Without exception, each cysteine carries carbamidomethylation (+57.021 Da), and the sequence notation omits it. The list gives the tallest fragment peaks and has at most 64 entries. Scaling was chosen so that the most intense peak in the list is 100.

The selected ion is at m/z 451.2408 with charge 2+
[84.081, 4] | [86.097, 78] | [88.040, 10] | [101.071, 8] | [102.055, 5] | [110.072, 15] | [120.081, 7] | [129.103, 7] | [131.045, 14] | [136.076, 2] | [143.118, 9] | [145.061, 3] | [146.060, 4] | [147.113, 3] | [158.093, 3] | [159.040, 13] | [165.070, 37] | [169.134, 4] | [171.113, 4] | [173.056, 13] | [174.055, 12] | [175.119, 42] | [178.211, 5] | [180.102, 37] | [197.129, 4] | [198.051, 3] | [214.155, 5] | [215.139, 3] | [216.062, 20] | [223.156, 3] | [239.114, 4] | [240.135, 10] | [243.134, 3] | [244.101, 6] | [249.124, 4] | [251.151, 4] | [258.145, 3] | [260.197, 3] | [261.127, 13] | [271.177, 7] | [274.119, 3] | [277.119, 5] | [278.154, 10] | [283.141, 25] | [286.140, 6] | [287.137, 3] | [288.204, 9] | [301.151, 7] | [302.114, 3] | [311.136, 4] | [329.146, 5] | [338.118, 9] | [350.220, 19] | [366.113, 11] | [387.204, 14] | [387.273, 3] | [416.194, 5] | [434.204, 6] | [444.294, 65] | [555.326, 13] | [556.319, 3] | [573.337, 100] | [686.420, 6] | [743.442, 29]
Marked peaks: 175.119 [y1 +R], 288.204 [y2 +L], 387.273 [y3 +V], 444.294 [y4 +G], 573.337 [y5 +E], 329.146 [b3 +(+42.01)-NAT], 158.093 [y1-NH3], 271.177 [y2-NH3], 555.326 [y5-H2O], 311.136 [b3-H2O], 301.151 [a3], 286.140 [int. EGV], 86.097 [imm. L/I], 102.055 [imm. E]
Proposed peptide: (+42.01)-NATEGVLR
Certainty: 99%
Modified residues: acetylation on the N-terminus
Theoretical neutral mass: 900.4665 Da
Precursor mass error: +0.6 ppm
Cleavages seen: 5 of 7
Stretches of unproven order: N1-T3

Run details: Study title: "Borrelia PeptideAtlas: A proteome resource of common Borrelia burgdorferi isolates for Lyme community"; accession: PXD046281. The sample under study is from Borreliella burgdorferi. Recorded for this sample: run type: fraction series; strain: B31-5A4; extract: total proteome, high pH reversed-phase fractionation; fraction: fraction 7.